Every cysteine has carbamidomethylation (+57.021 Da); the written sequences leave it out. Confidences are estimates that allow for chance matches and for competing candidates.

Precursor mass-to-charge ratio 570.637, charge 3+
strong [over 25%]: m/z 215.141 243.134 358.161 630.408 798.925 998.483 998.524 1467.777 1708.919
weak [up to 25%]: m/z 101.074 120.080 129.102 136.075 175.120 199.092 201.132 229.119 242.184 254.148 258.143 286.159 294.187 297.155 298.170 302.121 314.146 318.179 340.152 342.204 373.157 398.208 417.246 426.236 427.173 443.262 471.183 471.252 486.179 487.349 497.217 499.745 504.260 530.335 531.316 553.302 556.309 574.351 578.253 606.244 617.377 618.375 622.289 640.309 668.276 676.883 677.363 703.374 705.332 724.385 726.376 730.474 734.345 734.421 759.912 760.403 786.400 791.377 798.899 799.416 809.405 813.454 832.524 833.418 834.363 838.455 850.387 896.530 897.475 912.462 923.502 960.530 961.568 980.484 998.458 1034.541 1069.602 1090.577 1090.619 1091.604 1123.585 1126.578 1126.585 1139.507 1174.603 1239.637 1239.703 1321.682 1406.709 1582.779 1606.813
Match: IEDLLKPDTEYVFK - very strong, 99%
Modified residues: none; Formula: C80H124N16O25; Calculated mass: 1708.8924 Da; Share of listed intensity explained: 34%; Bond coverage: 8 of 13; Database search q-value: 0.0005; Observed mass: 1708.889 Da
Ions assigned: 556.31 y(4) | 786.40 y(6) | 998.48 y(8) | 499.75 y(8)²⁺ | 1126.58 y(9) | 676.88 y(11)²⁺ | 1467.78 y(12) | 798.90 y(13)²⁺ | 243.13 b(2) | 358.16 b(3) | 471.25 b(4) | 129.10 y(1)-H2O | 980.48 y(8)-H2O | 340.15 b(3)-H2O | 215.14 a(2) | 342.20 internal DLL | 606.24 internal PDTEY | 120.08 imm. F | 136.08 imm. Y

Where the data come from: Sample origin: Strongyloides stercoralis. Sample conditions: material: infective third-stage larvae (iL3); time: 3 days agar plate culture; extract: RapiGest SF in TEAB lysate, tryptic digest. The digesting enzyme was trypsin. Data were collected on TripleTOF 5600.